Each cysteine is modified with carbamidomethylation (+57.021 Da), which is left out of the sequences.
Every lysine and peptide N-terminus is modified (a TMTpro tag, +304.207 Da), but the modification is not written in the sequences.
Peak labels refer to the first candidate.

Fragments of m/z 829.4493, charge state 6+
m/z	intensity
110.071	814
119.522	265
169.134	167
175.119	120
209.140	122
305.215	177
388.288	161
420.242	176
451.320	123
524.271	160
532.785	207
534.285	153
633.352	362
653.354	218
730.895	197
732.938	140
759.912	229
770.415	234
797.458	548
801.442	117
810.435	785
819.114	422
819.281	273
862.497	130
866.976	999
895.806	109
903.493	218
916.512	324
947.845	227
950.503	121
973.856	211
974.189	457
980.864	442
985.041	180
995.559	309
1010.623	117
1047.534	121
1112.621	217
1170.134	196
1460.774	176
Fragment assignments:
175.119	y1 +R
532.785	y9^2+
653.354	y11^2+ +LQ
759.912	y13^2+ +NV
810.435	y14^2+ +T
866.976	y15^2+ +I
916.512	y16^2+ +V
985.041	y17^2+ +H
1112.621	y20^2+ +GVV
420.242	b1 +N[Deamidated]
534.285	b2 +N
633.352	b3 +V
732.938	b8^2+
797.458	b9^2+ +E
995.559	b13^2+
1047.534	y9-17
524.271	y9-17^2+
801.442	b5-18
110.071	immonium H
305.215	intact tag
Peptide matches:
* N[Deamidated]NVVSVNKEPVAEPDIM[Oxidation]ATNGVVHVITNVLQPPANRPQER | 50%
* N[Deamidated]NVVSVNKEPVAEP[Oxidation]DIMATNGVVHVITNVLQPPANRPQER | 25%
* N[Deamidated]NVVSVNKEP[Oxidation]VAEPDIMATNGVVHVITNVLQPPANRPQER | 10%
The site of the modification is ambiguous.
Protein: Transforming growth factor-beta-induced protein ig-h3 (TGFBI, Q15582) | Position in protein: 603-642 | Organism: Homo sapiens

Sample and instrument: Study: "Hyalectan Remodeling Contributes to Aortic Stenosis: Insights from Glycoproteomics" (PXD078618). The sample material stems from Homo sapiens. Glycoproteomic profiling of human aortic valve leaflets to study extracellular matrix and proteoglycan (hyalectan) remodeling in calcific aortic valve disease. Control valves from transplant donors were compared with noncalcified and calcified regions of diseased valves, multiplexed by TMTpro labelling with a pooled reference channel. Experimental condition: material: aortic valve leaflet; extract: guanidine HCl extract, glycopeptide enriched (HILIC-Z); multiplexed groups: control valve, noncalcified and calcified regions of diseased valve, pooled reference. The digestion used trypsin. Spectra were recorded on Orbitrap Ascend using HCD fragmentation.